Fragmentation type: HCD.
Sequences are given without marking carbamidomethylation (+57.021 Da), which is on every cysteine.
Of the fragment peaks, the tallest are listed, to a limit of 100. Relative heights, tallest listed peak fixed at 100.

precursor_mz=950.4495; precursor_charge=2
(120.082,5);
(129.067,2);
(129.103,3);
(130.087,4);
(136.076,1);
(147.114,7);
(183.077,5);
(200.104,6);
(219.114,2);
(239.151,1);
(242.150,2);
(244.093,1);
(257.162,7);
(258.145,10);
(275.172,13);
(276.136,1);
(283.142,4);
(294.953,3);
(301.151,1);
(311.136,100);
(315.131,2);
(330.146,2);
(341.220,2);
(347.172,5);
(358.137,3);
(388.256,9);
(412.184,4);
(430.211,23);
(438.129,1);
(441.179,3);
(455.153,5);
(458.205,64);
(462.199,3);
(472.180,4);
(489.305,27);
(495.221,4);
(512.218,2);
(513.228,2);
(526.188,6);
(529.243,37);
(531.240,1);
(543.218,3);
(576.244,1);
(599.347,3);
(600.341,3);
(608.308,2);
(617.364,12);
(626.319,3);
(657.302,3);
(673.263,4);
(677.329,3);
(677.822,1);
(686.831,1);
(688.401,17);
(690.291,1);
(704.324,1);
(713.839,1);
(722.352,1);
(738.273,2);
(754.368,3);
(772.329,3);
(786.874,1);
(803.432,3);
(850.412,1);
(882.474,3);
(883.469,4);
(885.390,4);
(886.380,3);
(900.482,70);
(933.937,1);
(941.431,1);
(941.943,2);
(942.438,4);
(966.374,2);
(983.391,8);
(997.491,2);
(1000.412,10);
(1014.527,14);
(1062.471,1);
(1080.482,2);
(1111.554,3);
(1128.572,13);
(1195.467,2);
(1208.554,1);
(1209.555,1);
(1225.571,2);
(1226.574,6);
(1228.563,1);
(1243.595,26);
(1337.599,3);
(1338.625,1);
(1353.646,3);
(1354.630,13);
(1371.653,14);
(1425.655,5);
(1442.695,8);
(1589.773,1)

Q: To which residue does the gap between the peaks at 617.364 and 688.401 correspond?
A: The gap amounts to 71.037; the matching residue is alanine (A) at residue mass 71.037.

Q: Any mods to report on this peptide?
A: Yes, it bears cyclisation to pyroglutamate on the N-terminus.

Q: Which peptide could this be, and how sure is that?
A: {"(pyro)-QAQFAQDNNPDAQTLQK": "near certain, 99%"}

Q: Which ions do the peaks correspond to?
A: 147.114 is y1 +K, 275.172 is y2 +Q, 388.256 is y3 +L, 489.305 is y4 +T, 617.364 is y5 +Q, 688.401 is y6 +A, 803.432 is y7 +D, 900.482 is y8 +P, 1014.527 is y9 +N, 1128.572 is y10 +N, 1243.595 is y11 +D, 1371.653 is y12 +Q, 1442.695 is y13 +A, 1589.773 is y14 +F, 183.077 is b2 +(pyro)-QA, 311.136 is b3 +Q, 458.205 is b4 +F, 529.243 is b5 +A, 657.302 is b6 +Q, 772.329 is b7 +D, 886.380 is b8 +N, 1000.412 is b9 +N, 129.103 is y1-H2O, 130.087 is y1-NH3, 257.162 is y2-H2O, 258.145 is y2-NH3, 600.341 is y5-NH3, 882.474 is y8-H2O, 997.491 is y9-NH3, 1226.574 is y11-NH3, 1353.646 is y12-H2O, 1354.630 is y12-NH3, 677.329 is y12-H2O^2+, 677.822 is y12-NH3^2+, 1425.655 is y13-NH3, 786.874 is y14-NH3^2+, 850.412 is y15-H2O^2+, 441.179 is b4-NH3, 512.218 is b5-NH3, 983.391 is b9-NH3, 1195.467 is b11-NH3, 283.142 is a3, 430.211 is a4, 941.943 is precursor-NH3^2+, 200.104 is internal AQ, 219.114 is internal FA, 242.150 is internal LQ, 244.093 is internal QD, 276.136 is internal QF, 301.151 is internal AQT, 315.131 is internal AQD, 347.172 is internal AQF, 358.137 is internal QDN, 412.184 is internal PDAQ, 462.199 is internal FAQD, 472.180 is internal QDNN, 626.319 is internal PDAQTL, 120.082 is immonium F, 942.438 is precursor-NH3^2+ isotope

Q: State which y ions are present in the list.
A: y1, y2, y3, y4, y5, y6, y7, y8, y9, y10, y11, y12, y13 and y14.

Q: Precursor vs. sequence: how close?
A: The calculated value is m/z 950.4452, and the resulting error is +4.5 ppm.

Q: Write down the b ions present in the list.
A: b2, b3, b4, b5, b6, b7, b8 and b9.

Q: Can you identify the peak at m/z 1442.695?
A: Peak at m/z 1442.695, assigned y13: the last 13 residues (AQDNNPDAQTLQK), charge 1+.